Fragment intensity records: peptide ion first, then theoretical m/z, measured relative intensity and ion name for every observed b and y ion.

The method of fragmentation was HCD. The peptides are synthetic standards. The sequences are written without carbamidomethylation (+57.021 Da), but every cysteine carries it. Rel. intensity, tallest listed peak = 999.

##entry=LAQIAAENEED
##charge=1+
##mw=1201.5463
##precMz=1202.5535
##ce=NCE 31
• 185.128 — 160 "b2"
• 313.187 — 999 "b3"
• 426.271 — 200 "b4"
• 497.308 — 280 "b5"
• 568.345 — 150 "b6"
• 697.388 — 110 "b7"
• 706.253 — 60 "y6"
• 940.473 — 70 "b9"

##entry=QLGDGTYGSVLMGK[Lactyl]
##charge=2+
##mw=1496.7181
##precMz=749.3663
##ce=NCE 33
• 242.150 — 661 "b2"
• 299.171 — 162 "b3"
• 471.220 — 211 "b5"
• 735.331 — 184 "b7"
• 1027.513 — 168 "y9"
• 1084.534 — 999 "y10"

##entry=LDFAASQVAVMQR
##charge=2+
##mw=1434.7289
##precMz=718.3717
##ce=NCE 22
• 175.119 — 125 "y1"
• 303.178 — 187 "y2"
• 376.187 — 250 "b3"
• 434.218 — 749 "y3"
• 447.224 — 187 "b4"
• 518.261 — 312 "b5"
• 533.286 — 437 "y4"
• 604.324 — 999 "y5"
• 605.293 — 187 "b6"
• 703.392 — 500 "y6"
• 733.352 — 187 "b7"
• 831.451 — 375 "y7"
• 832.420 — 375 "b8"
• 903.457 — 250 "b9"
• 918.483 — 937 "y8"
• 989.520 — 562 "y9"
• 1002.525 — 312 "b10"
• 1060.557 — 250 "y10"

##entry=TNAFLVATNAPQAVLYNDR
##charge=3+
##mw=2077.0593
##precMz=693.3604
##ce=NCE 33
• 175.119 — 999 "y1"
• 216.098 — 362 "b2"
• 287.135 — 301 "b3"
• 567.252 — 300 "y4"
• 680.336 — 681 "y5"
• 779.405 — 237 "y6"
• 850.442 — 428 "y7"
• 978.500 — 156 "y8"
• 1075.553 — 638 "y9"

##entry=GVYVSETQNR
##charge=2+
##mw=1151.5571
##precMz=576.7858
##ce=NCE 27
• 157.097 — 70 "b2"
• 175.119 — 20 "y1"
• 289.162 — 40 "y2"
• 320.160 — 619 "b3"
• 367.675 — 10 "y6^2"
• 417.220 — 70 "y3"
• 419.229 — 90 "b4"
• 498.741 — 150 "y8^2"
• 506.261 — 30 "b5"
• 518.268 — 160 "y4"
• 647.311 — 160 "y5"
• 734.343 — 999 "y6"
• 833.411 — 320 "y7"
• 996.474 — 140 "y8"

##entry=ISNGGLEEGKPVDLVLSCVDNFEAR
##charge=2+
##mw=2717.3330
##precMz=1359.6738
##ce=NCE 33
• 175.119 — 370 "y1"
• 246.156 — 458 "y2"
• 315.166 — 200 "b3"
• 375.199 — 118 "y3"
• 429.209 — 215 "b5"
• 522.267 — 99 "y4"
• 636.310 — 859 "y5"
• 751.337 — 248 "y6"
• 985.495 — 114 "b10"
• 1010.436 — 204 "y8"
• 1097.468 — 372 "y9"
• 1210.552 — 518 "y10"
• 1296.643 — 181 "b13"
• 1309.620 — 253 "y11"
• 1422.705 — 311 "y12"
• 1537.732 — 167 "y13"
• 1733.853 — 999 "y15"

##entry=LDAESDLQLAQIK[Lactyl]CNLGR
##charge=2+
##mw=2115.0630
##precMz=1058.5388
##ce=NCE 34
• 175.119 — 999 "y1"
• 229.118 — 89 "b2"
• 232.140 — 52 "y2"
• 300.155 — 48 "b3"
• 872.400 — 53 "b8"

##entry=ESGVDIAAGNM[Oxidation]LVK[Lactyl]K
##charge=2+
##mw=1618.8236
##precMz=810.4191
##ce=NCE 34
• 147.113 — 375 "y1"
• 217.082 — 193 "b2"
• 274.103 — 413 "b3"
• 347.229 — 894 "y2"
• 446.297 — 369 "y3"
• 488.199 — 187 "b5"
• 559.381 — 167 "y4"
• 877.481 — 621 "y7"
• 948.518 — 616 "y8"
• 1019.555 — 999 "y9"
• 1132.639 — 213 "y10"
• 1247.666 — 458 "y11"

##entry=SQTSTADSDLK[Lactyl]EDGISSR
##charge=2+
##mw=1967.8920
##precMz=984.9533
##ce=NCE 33
• 175.119 — 780 "y1"
• 216.098 — 999 "b2"
• 519.289 — 547 "y5"
• 763.358 — 999 "y7"
• 1278.617 — 545 "y11"
• 1464.681 — 822 "y13"